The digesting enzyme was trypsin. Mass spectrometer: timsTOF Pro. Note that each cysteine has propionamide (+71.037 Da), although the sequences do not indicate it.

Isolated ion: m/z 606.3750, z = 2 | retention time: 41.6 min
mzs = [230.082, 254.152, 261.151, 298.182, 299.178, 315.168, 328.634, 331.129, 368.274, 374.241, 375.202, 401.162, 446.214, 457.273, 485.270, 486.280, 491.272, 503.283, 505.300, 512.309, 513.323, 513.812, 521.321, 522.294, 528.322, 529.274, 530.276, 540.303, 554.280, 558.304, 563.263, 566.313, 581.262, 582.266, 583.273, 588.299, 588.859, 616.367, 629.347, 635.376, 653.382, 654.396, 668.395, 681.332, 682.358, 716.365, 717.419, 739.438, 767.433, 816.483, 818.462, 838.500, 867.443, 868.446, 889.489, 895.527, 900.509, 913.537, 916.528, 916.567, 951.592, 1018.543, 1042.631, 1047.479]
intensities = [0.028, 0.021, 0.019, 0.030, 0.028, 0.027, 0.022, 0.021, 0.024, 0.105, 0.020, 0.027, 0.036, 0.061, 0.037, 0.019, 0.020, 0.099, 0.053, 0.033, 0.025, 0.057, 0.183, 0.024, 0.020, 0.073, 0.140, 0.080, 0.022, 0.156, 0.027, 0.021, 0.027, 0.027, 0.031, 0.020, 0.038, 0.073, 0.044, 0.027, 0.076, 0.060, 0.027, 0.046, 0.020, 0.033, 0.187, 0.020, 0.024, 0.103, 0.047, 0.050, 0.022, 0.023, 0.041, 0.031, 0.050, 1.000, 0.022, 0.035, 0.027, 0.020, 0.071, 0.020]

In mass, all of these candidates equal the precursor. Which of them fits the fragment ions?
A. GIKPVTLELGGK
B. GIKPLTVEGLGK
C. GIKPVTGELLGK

The answer is A. Matched b and y fragment ions: 10 for A, 8 for B and 7 for C.

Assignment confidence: 0.99
Fragment assignments: y9 at 913.54 | y7 at 717.42 | y10++ at 521.32 | y4 at 374.24 | y8 at 816.48 | y5 at 503.28 | int. PVTLE at 540.30 | y6 at 616.37 | y9++ at 457.27 | b8 at 838.50 | y5-H2O at 485.27 | y10-H2O++ at 512.31 | y9-H2O at 895.53 | b9 at 951.59